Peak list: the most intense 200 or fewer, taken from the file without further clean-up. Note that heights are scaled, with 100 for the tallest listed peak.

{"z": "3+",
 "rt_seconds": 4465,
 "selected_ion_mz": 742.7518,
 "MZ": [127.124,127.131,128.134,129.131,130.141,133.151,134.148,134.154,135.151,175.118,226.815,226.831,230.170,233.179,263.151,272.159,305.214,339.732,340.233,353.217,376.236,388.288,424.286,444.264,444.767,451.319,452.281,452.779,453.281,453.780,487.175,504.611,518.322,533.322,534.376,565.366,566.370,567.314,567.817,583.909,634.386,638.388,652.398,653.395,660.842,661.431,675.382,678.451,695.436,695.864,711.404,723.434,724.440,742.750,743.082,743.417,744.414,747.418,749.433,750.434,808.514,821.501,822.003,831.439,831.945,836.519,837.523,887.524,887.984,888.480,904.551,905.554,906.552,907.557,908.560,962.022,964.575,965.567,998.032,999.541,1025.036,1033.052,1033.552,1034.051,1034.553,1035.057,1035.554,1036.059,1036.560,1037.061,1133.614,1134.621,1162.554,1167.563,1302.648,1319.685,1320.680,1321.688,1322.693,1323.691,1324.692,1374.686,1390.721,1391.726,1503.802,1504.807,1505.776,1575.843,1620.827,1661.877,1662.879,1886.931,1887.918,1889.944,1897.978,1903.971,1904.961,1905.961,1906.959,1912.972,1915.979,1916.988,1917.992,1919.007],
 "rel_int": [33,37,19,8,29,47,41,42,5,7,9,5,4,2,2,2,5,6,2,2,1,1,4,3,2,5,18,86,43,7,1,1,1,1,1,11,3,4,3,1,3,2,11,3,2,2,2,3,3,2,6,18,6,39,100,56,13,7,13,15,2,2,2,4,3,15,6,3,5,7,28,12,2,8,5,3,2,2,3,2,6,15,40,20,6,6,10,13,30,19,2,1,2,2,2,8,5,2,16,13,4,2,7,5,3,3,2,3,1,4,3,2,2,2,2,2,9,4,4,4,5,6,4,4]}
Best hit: [TMTpro]-FLSALAGENDPEAK[TMTpro]R
Estimated confidence: 99%
Mods: a TMTpro tag on the N-terminus and a TMTpro tag on K14 | Formula: C86[13C]14H162N22[15N]4O30 | Calculated monoisotopic mass: 2225.2301 Da | Precursor error: +1.5 ppm | Explained intensity: 72% | Bond coverage: 11 of 14 | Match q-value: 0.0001
Peak assignments: 175.118 is y1 | 678.451 is y3 | 339.732 is y3++ | 904.551 is y5 | 452.779 is y5++ | 1133.614 is y7 | 567.314 is y7++ | 1319.685 is y9 | 1390.721 is y10 | 695.864 is y10++ | 1503.802 is y11 | 1661.877 is y13 | 831.439 is y13++ | 887.984 is y14++ | 452.281 is b1 | 565.366 is b2 | 652.398 is b3 | 723.434 is b4 | 836.519 is b5 | 907.557 is b6 | 964.575 is b7 | 1322.693 is b10 | 661.431 is y3-NH3 | 887.524 is y5-NH3 | 444.264 is y5-NH3++ | 1302.648 is y9-NH3 | 634.386 is b3-H2O | 424.286 is a1 | 695.436 is a4 | 742.750 is p+++ | 272.159 is internal LSA | 305.214 is cleaved tag | 127.124 is reporter ion | 127.131 is reporter ion | 128.134 is reporter ion | 129.131 is reporter ion | 130.141 is reporter ion | 133.151 is reporter ion | 134.148 is reporter ion | 134.154 is reporter ion | 135.151 is reporter ion | 340.233 is y3++ iso1 | 444.767 is y5-NH3++ iso1 | 453.281 is y5++ iso1 | 453.780 is y5++ iso2 | 566.370 is b2 iso1 | 567.817 is y7++ iso1 | 653.395 is b3 iso1 | 724.440 is b4 iso1 | 743.082 is p+++ iso1 | 743.417 is p+++ iso2 | 831.945 is y13++ iso1 | 837.523 is b5 iso1 | 888.480 is y14++ iso1 | 905.554 is y5 iso1 | 906.552 is y5 iso2 | 908.560 is b6 iso1 | 1134.621 is y7 iso1 | 1320.680 is y9 iso1 | 1321.688 is y9 iso2 | 1323.691 is b10 iso1 | 1324.692 is b10 iso2 | 1391.726 is y10 iso1 | 1504.807 is y11 iso1 | 1662.879 is y13 iso1

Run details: Digestion was done with trypsin. Mass spectrometer: Orbitrap Fusion Lumos.